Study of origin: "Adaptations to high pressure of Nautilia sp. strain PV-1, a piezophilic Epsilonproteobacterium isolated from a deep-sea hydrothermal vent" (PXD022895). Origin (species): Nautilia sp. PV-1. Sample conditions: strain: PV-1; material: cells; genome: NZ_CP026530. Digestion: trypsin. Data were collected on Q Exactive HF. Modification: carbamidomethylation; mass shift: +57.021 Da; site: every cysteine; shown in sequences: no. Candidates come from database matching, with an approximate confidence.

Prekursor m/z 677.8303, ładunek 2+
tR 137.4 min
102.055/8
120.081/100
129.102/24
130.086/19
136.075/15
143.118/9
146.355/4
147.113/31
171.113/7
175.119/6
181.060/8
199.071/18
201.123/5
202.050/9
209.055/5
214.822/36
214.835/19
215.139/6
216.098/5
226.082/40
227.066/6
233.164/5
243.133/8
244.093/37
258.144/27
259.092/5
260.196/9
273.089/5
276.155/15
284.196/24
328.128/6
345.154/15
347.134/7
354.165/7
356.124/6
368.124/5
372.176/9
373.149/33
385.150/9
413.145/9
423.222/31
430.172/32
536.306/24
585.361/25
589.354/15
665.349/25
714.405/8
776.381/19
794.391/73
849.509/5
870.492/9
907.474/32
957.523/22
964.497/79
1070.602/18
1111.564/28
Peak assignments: 102.055 is a1, 120.081 is immonium F, 129.102 is y1-H2O, 130.086 is y1-NH3, 147.113 is y1, 215.139 is internal LE-CO, 216.098 is a2, 226.082 is b2-H2O, 227.066 is b2-NH3, 243.133 is internal LE, 244.093 is b2, 258.144 is y2-H2O, 259.092 is internal EE, 276.155 is y2, 354.165 is internal LEE-H2O, 372.176 is internal LEE, 373.149 is b3-H2O, 423.222 is y3, 430.172 is b4-H2O, 536.306 is y4, 665.349 is y5, 776.381 is y6-H2O, 794.391 is y6, 907.474 is y7, 964.497 is y8, 1111.564 is y9
Suggested sequence: ENFGLEELFEK (almost certain, 99%)
Calculated monoisotopic mass: 1353.6452 Da
Intensity explained: 68%
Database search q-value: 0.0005
Precursor neutral mass: 1353.646 Da
Probable second peptide in the scan: IGILSGVEPDLLK (2+, m/z 677.40): 171.113 is b2, 260.196 is y2, 284.196 is b3, 585.361 is y5, 714.405 is y6, 870.492 is y8, 957.523 is y9, 1070.602 is y10